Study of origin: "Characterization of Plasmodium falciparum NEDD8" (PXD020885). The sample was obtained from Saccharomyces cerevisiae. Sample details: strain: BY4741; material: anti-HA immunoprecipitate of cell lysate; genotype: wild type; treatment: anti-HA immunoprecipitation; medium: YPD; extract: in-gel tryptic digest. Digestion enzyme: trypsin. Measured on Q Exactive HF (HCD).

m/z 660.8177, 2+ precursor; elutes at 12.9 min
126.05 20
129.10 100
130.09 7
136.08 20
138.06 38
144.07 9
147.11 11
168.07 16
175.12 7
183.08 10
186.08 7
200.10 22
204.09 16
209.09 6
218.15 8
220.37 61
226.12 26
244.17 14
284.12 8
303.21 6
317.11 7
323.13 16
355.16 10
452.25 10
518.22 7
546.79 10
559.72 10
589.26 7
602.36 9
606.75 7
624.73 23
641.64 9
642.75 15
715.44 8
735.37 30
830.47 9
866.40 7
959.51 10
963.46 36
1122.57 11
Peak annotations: y1+ +K = 147.11, y2+ +A = 218.15, y4+ +AY = 452.25, y7+ +PAD = 735.37, y9+ +PM = 963.46, y1-H2O+ = 129.10, y1-NH3+ = 130.09, imm. Y = 136.08
Rank 1: DNKPMPADAYAK
Chance of being right: 0.99
Alternative assignments: nothing close
Mods: none | Chemical formula: C57H89N15O19S | Calculated monoisotopic mass: 1319.6180 Da | Mass error: +2.2 ppm | Matched intensity: 33% | Backbone bonds with an ion: 5 of 11 | From protein: NADPH-dependent 1-acyldihydroxyacetone phosphate reductase (AYR1, P40471) | Taxon: Saccharomyces cerevisiae | Observed mass: 1319.621 Da | Order not fixed by the main ion series: D1-K3, P4-M5, P6-D8, A9-Y10